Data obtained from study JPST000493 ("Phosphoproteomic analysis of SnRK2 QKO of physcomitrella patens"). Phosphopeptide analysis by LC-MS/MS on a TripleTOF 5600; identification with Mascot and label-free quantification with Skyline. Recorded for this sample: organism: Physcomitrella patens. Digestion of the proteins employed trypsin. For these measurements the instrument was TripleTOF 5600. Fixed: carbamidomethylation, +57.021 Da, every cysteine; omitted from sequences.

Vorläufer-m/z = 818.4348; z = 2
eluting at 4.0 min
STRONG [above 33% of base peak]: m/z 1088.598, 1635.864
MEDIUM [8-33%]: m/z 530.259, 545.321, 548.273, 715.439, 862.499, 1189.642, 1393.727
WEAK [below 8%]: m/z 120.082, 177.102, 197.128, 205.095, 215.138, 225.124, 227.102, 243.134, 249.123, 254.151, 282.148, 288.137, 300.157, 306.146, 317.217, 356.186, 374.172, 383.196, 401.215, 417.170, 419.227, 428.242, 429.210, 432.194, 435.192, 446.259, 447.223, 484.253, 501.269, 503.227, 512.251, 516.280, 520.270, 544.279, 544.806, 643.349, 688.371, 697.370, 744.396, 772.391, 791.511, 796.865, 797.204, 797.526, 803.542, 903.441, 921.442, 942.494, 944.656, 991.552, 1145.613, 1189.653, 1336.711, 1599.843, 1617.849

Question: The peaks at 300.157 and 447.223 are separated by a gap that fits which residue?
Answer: The residue matching the gap of 147.066 is phenylalanine (F), residue mass 147.068.

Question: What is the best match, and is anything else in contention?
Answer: ELGFTPEFGLVEGLK
Confidence: 99%

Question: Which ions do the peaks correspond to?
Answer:
m/z 120.082: immonium F
m/z 177.102: int. GF-CO
m/z 205.095: int. GF
m/z 215.138: a2
m/z 225.124: b2-H2O
m/z 227.102: int. PE
m/z 243.134: b2
m/z 249.123: int. FT
m/z 282.148: b3-H2O
m/z 300.157: b3
m/z 306.146: int. GFT
m/z 317.217: y3
m/z 374.172: int. PEF
m/z 419.227: a4
m/z 428.242: y4-H2O
m/z 429.210: b4-H2O
m/z 446.259: y4
m/z 447.223: b4
m/z 530.259: b5-H2O
m/z 544.279: int. PEFGL
m/z 544.806: y10 2+
m/z 545.321: y5
m/z 548.273: b5
m/z 688.371: y13-H2O 2+
m/z 697.370: y13 2+
m/z 715.439: y7
m/z 862.499: y8
m/z 903.441: b8-H2O
m/z 921.442: b8
m/z 991.552: y9
m/z 1088.598: y10
m/z 1189.642: y11
m/z 1336.711: y12
m/z 1393.727: y13
m/z 1635.864: precursor

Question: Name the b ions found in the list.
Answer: b2, b3, b4, b5 and b8.

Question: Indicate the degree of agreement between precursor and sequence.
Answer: From the calculated m/z, 818.4351, an error of -0.3 ppm follows.